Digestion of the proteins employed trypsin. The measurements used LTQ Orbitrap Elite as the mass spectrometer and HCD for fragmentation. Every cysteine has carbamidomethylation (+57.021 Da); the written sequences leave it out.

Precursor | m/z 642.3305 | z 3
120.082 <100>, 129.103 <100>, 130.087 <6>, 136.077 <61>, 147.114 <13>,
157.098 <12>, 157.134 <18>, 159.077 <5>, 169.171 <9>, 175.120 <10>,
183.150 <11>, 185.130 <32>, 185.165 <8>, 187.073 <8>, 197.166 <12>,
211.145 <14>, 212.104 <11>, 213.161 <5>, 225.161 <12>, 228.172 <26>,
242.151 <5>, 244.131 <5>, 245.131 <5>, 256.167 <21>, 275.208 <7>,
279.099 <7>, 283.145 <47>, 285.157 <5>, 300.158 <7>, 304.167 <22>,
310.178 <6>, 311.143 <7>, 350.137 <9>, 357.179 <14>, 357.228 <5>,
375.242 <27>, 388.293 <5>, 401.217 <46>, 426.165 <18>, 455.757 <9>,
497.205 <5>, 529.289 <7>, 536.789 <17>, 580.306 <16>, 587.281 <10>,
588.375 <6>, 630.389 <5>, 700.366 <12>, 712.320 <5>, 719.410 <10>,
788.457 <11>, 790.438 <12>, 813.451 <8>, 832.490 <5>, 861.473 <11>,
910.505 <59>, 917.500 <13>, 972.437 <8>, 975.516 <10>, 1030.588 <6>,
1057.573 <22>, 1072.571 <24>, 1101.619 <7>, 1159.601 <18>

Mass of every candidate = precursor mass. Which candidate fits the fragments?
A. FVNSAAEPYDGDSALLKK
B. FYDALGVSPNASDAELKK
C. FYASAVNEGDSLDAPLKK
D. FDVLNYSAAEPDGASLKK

(B)
Matches among the b and y ions: 3 for A, 14 for B, 4 for C and 3 for D.

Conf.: 0.99
Peak assignments:
- 147.114: y1
- 275.208: y2
- 388.293: y3
- 588.375: y5
- 790.438: y7
- 861.473: y8
- 975.516: y9
- 1072.571: y10
- 536.789: y10++
- 1159.601: y11
- 580.306: y11++
- 311.143: b2
- 426.165: b3
- 497.205: b4
- 129.103: y1-H2O
- 130.087: y1-NH3
- 283.145: a2
- 242.151: int. ALG
- 244.131: int. GVS
- 300.158: int. DAL
- 350.137: int. YDA
- 357.179: int. DALG
- 120.082: imm(F)
- 136.077: imm(Y)